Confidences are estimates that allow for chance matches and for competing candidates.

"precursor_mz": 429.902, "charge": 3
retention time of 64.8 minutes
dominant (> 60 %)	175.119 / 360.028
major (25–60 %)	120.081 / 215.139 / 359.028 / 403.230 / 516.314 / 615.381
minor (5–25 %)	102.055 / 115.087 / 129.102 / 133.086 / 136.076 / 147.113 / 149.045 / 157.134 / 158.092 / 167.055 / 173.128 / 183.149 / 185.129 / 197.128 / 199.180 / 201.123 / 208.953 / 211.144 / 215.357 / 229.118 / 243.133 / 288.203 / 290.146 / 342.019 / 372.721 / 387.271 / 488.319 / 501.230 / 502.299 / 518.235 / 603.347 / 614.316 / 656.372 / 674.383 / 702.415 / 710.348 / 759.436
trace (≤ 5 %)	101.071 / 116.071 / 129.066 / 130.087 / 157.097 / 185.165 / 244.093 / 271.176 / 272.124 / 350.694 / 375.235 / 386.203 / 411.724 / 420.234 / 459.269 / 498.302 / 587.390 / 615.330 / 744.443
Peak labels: imm(E) 102.06 | y1-NH3+ 158.09 | y1+ 175.12 | y2+ 290.15 | y3-NH3+ 386.20 | y3+ 403.23 | b4+ 501.23 | y4+ 502.30 | y5+ 603.35 | b5+ 614.32 | y6-H2O+ 656.37 | y6+ 674.38
Best match: KNEELATVLDR
Confidence: 0.99
Elemental formula: C54H94N16O20
Calculated mass: 1286.6830 Da
Matched intensity: 26%
Measured neutral mass: 1286.684 Da

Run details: Enzyme: trypsin. Mass spectrometer: Q Exactive HF.